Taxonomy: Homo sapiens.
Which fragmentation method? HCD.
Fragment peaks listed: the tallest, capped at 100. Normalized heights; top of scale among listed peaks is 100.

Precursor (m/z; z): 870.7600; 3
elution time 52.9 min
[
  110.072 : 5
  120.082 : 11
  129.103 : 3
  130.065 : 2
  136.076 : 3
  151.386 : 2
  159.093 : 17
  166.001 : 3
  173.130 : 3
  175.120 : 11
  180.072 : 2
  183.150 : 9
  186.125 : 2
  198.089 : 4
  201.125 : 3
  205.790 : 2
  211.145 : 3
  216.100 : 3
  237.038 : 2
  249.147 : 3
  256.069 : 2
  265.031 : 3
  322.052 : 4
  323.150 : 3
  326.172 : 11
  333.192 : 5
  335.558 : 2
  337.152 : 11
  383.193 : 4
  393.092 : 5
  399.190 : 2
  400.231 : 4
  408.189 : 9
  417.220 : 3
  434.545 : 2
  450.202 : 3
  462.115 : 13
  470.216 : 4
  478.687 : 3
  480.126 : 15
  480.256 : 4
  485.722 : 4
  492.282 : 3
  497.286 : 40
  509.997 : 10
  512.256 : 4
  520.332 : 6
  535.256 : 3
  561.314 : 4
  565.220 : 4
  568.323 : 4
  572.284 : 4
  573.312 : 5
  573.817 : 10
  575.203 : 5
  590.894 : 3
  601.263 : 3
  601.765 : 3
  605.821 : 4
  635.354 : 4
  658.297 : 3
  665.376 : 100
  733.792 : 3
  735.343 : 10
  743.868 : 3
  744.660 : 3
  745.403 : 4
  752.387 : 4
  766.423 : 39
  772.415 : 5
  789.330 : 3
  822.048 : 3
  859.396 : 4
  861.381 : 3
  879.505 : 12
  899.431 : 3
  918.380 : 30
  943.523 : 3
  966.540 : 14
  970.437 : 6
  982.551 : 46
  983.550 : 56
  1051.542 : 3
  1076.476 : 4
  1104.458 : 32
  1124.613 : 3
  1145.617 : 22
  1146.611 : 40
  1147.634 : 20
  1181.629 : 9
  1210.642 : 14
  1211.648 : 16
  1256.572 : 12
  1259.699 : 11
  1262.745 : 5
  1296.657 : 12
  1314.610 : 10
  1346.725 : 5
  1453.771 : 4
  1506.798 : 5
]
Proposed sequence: NAHFSTMEWPIDGGTSLTPAPPQR
Confidence: almost certain
Not ruled out: none in contention
Modified residues: none | Formula: C115H172N32O36S | Monoisotopic mass: 2609.2333 Da | Cleavages seen: 18 of 23
Assignments: 110.072: immonium H, 120.082: immonium F, 159.093: immonium W, 173.130: internal SL-28, 175.120: y1, 183.150: internal PI-28, 198.089: internal GGT-18, 201.125: internal SL, 211.145: internal PI, 216.100: internal GGT, 249.147: y4(2+), 323.150: b3, 326.172: internal PID, 333.192: y6(2+), 383.193: internal PIDG, 400.231: y3, 470.216: b4, 480.256: y4-17, 497.286: y4, 512.256: internal WPID, 568.323: y5, 601.263: b10(2+), 601.765: b10(2+)+i, 658.297: b6, 665.376: y6, 766.423: y7, 789.330: b7, 879.505: y8, 918.380: b8, 966.540: y9, 1104.458: b9, 1124.613: y11, 1181.629: y12, 1296.657: y13, 1314.610: b11, 1506.798: y15